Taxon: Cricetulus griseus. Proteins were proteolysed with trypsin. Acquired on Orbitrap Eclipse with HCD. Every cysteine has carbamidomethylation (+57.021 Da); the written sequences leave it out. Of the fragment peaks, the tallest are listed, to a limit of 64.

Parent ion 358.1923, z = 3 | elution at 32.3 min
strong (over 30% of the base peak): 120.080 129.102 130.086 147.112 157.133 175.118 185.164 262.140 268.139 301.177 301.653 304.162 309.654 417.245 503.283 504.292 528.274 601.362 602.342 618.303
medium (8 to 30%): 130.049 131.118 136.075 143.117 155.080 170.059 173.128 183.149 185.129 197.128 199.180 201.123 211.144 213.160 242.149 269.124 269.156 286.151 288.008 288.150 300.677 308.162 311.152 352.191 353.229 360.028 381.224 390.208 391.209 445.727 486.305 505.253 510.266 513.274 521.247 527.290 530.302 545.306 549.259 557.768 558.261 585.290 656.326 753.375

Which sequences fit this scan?
ERLEQLER - strong, 90%

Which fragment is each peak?
- 175.118: y1
- 304.162: y2
- 417.245: y3
- 545.306: y4
- 286.151: b2
- 528.274: b4
- 656.326: b5
- 527.290: y4-H2O
- 268.139: b2-H2O
- 269.124: b2-NH3
- 381.224: b3-H2O
- 510.266: b4-H2O
- 352.191: prec-H2O^3